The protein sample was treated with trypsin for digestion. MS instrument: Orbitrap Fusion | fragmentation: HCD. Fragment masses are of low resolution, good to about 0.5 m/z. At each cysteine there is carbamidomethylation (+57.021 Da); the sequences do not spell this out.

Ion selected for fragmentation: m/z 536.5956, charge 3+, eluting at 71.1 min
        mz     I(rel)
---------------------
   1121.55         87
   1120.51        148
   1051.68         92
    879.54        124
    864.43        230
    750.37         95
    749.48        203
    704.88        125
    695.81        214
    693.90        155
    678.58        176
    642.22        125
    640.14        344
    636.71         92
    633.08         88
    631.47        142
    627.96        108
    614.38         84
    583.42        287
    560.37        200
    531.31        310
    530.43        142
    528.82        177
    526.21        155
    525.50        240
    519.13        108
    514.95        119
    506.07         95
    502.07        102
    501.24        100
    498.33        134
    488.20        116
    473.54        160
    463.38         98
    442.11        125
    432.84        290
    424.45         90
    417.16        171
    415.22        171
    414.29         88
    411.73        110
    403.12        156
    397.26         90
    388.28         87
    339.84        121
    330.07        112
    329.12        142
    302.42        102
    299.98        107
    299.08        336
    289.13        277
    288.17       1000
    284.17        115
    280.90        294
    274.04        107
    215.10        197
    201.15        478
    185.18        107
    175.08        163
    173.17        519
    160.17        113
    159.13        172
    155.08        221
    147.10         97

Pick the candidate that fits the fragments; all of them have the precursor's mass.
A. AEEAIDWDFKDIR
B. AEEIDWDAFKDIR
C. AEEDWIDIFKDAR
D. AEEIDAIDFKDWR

Candidate B.

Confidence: near certain, 99%
Peak assignments: y2 at 288.17, a2 at 173.17, b2 at 201.15, y10^2 at 640.14, y4 at 531.31, y7^2 at 432.84, y9^2 at 583.42, y7 at 864.43, y6 at 749.48, W immonium at 159.13, a4 at 415.22, y1 at 175.08, y3 at 403.12, y8^2 at 526.21, y5^2 at 339.84, y6 iso1 at 750.37